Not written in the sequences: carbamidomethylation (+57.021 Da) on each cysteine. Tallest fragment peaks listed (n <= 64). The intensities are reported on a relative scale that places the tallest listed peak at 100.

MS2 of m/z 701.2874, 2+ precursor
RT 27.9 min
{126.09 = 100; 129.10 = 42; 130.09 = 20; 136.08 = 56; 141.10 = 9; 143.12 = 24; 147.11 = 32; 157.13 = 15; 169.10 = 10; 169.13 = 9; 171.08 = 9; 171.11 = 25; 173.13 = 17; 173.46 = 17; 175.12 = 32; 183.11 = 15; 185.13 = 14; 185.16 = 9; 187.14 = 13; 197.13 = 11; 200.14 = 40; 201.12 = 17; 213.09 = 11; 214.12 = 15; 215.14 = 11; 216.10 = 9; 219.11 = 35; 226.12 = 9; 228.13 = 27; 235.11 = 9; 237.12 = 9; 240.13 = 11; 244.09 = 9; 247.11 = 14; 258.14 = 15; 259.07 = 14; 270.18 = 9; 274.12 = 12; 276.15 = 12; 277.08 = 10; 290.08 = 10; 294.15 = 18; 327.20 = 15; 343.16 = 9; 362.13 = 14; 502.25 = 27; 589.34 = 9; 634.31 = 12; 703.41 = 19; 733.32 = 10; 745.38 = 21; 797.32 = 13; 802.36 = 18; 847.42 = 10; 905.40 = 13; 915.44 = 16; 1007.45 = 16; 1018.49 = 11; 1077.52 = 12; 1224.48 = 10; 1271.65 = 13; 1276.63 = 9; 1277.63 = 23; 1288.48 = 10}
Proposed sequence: LGGDDFDECVM[+15.9949]K
Posterior probability: 99%
Modifications: oxidation on M11; Bond coverage: 7 of 11; Measured neutral mass: 1400.560 Da; Residues whose order the peaks leave open: D5-F6, D7-V10
Peak identities: 129.10 (y1-H2O+) | 200.14 (a3+) | 147.11 (y1+) | 228.13 (b3+) | 171.11 (b2+) | 143.12 (a2+) | 130.09 (y1-NH3+) | 294.15 (y2+) | 797.32 (y6+) | 733.32 (y6-CH4SO+) | 1224.48 (y11-CH4SO+) | 1288.48 (y11+) | 343.16 (b4+)

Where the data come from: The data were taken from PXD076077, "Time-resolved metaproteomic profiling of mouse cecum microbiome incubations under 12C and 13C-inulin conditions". enzyme=trypsin. Spectra were acquired by HCD fragmentation; the instrument was Orbitrap Fusion.